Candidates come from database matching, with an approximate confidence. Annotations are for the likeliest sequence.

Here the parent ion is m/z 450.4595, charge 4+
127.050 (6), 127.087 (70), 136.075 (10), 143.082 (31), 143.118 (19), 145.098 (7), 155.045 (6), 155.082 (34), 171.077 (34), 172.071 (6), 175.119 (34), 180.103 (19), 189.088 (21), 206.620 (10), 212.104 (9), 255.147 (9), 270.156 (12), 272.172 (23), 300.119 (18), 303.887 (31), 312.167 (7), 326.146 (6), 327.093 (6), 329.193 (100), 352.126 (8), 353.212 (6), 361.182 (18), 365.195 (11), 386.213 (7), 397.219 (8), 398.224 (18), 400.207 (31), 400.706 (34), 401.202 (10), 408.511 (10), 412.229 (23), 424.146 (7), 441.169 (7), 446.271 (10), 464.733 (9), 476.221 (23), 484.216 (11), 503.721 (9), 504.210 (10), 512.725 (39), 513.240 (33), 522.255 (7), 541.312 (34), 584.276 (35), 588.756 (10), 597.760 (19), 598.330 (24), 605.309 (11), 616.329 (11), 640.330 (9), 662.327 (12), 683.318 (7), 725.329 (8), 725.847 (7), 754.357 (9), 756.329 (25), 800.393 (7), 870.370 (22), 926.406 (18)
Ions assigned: -
Proposed sequence: unassigned
Neutral mass: 1797.809 Da

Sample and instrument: The sample was sourced from Mus musculus. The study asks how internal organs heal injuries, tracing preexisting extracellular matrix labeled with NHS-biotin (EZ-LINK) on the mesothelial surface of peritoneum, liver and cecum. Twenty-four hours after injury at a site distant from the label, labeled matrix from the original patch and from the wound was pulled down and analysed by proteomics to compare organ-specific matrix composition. Sample conditions: strain: C57BL/6J; genotype: wild type; material: peritoneum; site: distant wound; treatment: surface matrix labeling with NHS-biotin and distant injury; time: 24 hours post injury; extract: streptavidin pulldown of biotin-labeled matrix. Digestion protease: trypsin. Peptides were fragmented with HCD and the spectra were recorded on Q Exactive HF.